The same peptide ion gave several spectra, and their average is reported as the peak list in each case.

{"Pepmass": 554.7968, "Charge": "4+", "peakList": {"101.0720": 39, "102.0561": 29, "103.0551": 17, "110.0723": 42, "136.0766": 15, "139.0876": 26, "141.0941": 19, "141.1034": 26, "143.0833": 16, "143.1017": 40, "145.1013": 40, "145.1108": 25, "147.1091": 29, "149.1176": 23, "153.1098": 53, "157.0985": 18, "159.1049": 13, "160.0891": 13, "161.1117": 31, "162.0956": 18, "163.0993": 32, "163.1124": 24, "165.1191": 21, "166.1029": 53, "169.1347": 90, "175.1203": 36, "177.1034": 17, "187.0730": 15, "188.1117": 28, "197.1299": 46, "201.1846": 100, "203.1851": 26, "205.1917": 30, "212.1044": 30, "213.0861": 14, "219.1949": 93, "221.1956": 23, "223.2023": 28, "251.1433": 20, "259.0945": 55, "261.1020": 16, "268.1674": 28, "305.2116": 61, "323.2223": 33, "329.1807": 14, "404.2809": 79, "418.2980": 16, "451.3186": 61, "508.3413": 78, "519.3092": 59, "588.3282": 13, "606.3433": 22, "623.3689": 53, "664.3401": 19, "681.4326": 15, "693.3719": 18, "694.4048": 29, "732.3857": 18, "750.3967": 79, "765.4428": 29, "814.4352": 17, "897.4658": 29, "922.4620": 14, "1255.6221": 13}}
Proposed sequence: (+304.21)-VDSSGFQTEPVAADGK(+304.21) (very strong)
Modified residues: an iTRAQ 8-plex tag on the N-terminus and an iTRAQ 8-plex tag on K16 | Monoisotopic mass: 2215.1582 Da | Matched intensity: 35% | Organism: Escherichia coli | Stretches of unproven order: Q7-E9, P10-V11
Peak assignments:
451.3186: y1
508.3413: y2
623.3689: y3
694.4048: y4
765.4428: y5
404.2809: b1
519.3092: b2
606.3433: b3
693.3719: b4
750.3967: b5
897.4658: b6
1255.6221: b9
588.3282: b3-H2O
732.3857: b5-H2O
268.1674: internal PVA
101.0720: Imm-Q
102.0561: Imm-E
305.2116: whole tag

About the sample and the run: The specimen is from Escherichia coli. Fragmentation | HCD.